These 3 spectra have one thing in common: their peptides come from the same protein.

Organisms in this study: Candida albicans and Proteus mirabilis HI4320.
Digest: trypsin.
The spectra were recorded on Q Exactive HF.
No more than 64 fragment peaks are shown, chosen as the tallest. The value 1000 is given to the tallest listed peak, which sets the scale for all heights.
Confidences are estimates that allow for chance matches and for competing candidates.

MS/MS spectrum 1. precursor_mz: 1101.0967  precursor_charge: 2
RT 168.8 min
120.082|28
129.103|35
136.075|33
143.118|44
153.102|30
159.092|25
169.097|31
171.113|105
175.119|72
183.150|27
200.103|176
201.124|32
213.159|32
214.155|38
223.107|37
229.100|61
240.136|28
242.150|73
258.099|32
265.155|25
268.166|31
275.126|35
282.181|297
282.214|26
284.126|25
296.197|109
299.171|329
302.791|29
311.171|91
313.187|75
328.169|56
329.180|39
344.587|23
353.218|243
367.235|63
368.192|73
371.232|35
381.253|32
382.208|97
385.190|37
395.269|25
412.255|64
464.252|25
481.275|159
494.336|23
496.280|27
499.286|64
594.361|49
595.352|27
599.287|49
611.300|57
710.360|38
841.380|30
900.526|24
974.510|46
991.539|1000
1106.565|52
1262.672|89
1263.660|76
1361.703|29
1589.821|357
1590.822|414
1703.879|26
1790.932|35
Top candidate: VAQLSIPMVGVDPALVLC[Carbamidomethyl]YR
Conf.: very strong
Marked peaks: 136.075 Y immonium, 143.118 a2, 153.102 b2-H2O, 169.097 int. PA, 171.113 b2, 175.119 y1, 200.103 int. AQ, 201.124 int. LS, 213.159 int. LV, 214.155 int. QL-CO, 229.100 int. PM, 242.150 int. QL, 282.181 int. PAL, 284.126 int. DPA, 299.171 b3, 311.171 int. QLS-H2O, 313.187 int. AQL, 328.169 int. PMV, 329.180 int. QLS, 385.190 int. PMVG, 412.255 b4, 481.275 b5-H2O, 494.336 int. PALVL, 499.286 b5, 594.361 b6-H2O, 595.352 b6-NH3, 599.287 int. PMVGVD, 611.300 y4, 710.360 y5, 974.510 y8-NH3, 991.539 y8, 1106.565 y9, 1589.821 y14, 1590.822 y14 isotope

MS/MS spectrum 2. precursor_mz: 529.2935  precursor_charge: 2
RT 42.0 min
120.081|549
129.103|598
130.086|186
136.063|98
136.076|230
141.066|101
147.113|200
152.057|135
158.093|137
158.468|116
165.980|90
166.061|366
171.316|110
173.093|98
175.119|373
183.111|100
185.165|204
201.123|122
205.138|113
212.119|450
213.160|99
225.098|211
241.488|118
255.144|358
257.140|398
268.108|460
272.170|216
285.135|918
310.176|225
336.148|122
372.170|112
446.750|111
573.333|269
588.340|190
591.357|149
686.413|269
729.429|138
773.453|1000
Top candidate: FHSLSLTPR
Conf.: very strong
Marked peaks: 120.081 F immonium, 158.093 y1-NH3, 175.119 y1, 183.111 int. SL-H2O, 201.123 int. SL, 225.098 int. HS, 255.144 y2-NH3, 257.140 a2, 272.170 y2, 285.135 b2, 372.170 b3, 446.750 y8-H2O 2+, 573.333 y5, 686.413 y6, 773.453 y7

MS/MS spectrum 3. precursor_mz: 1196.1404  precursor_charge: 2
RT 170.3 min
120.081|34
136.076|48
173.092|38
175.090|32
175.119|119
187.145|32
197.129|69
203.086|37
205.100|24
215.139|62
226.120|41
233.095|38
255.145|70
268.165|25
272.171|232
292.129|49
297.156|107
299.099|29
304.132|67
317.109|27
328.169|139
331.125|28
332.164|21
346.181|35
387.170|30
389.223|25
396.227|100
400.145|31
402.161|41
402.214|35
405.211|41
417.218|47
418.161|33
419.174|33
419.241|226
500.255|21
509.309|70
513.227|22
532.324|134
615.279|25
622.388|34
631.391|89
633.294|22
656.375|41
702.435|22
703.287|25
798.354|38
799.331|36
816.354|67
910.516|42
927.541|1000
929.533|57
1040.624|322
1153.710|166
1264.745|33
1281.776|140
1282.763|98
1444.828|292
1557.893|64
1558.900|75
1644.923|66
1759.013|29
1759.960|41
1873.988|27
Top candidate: LTMATDNSIYQLLPQAVIFPR
Conf.: very strong
Marked peaks: 120.081 F immonium, 136.076 Y immonium, 173.092 int. AT, 175.090 int. MA-CO, 175.119 y1, 187.145 a2, 197.129 b2-H2O, 203.086 int. MA, 205.100 int. TM-CO, 215.139 b2, 226.120 int. PQ, 233.095 int. TM, 255.145 y2-NH3, 272.171 y2, 292.129 int. YQ, 297.156 int. PQA, 299.099 int. DNS-H2O, 304.132 int. TMA, 317.109 int. DNS, 328.169 b3-H2O, 331.125 int. TDN, 346.181 b3, 389.223 a4, 396.227 int. PQAV, 402.161 int. ATDN, 402.214 y3-NH3, 405.211 int. IYQ, 417.218 b4, 419.241 y3, 500.255 b5-H2O, 509.309 int. PQAVI, 532.324 y4, 615.279 b6-H2O, 631.391 y5, 633.294 b6, 656.375 int. PQAVIF, 702.435 y6, 816.354 b8-H2O, 910.516 y8-NH3, 927.541 y8, 1040.624 y9, 1153.710 y10, 1264.745 y11-NH3, 1281.776 y11, 1444.828 y12, 1557.893 y13, 1558.900 y13 isotope, 1759.013 y15

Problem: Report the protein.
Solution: D-2-hydroxyglutarate dehydrogenase (PMI1419, B4EX54, Proteus mirabilis).

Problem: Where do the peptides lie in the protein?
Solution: LTMATDNSIYQLLPQAVIFPR (39-59), FHSLSLTPR (76-84), VAQLSIPMVGVDPALVLCYR (854-873).

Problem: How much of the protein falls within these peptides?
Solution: Covered residues: 50/1018 (5%).